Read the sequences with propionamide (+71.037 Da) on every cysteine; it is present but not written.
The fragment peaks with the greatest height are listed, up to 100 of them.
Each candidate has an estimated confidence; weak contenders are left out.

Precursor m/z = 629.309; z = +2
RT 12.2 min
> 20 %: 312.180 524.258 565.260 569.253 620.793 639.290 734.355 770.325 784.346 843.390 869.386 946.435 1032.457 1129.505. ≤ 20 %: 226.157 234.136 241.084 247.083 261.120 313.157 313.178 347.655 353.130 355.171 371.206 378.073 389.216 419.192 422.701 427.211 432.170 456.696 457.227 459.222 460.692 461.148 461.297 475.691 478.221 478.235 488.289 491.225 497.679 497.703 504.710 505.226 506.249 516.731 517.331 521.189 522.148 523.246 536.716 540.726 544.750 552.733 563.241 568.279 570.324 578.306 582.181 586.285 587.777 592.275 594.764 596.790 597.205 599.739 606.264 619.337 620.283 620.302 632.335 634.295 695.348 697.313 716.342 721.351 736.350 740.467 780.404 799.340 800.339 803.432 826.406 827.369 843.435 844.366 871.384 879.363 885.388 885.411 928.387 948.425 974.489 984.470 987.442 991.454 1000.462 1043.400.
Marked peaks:
m/z 312.180: y2 +HR
m/z 427.211: y3 +D
m/z 524.258: y4 +P
m/z 639.290: y5 +D
m/z 770.325: y6 +M
m/z 869.386: y7 +V
m/z 1032.457: y8 +Y
m/z 516.731: y8++
m/z 1129.505: y9 +P
m/z 565.260: y9++
m/z 226.157: b2 +KP
m/z 389.216: b3 +Y
m/z 488.289: b4 +V
m/z 619.337: b5 +M
m/z 734.355: b6 +D
m/z 946.435: b8 +PD
m/z 506.249: y4-H2O
m/z 371.206: b3-H2O
m/z 716.342: b6-H2O
m/z 620.302: prec-H2O++
m/z 620.793: prec-NH3++
m/z 606.264: PYVMD internal
Candidate sequences:
1) KPYVMDPDHR - 0.99
PTMs: none
Elemental formula: C55H84N16O16S
Calculated mass: 1256.5972 Da
Explained intensity: 54%
Organism: Homo sapiens
Order not fixed by the main ion series: H9-R10

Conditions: Organism(s): Homo sapiens. Sample conditions: material: cerebral cortex; clinical group: chronic traumatic encephalopathy; extract: sarkosyl-insoluble fraction. Digestion of the proteins employed trypsin. What were the spectra measured on? timsTOF Pro.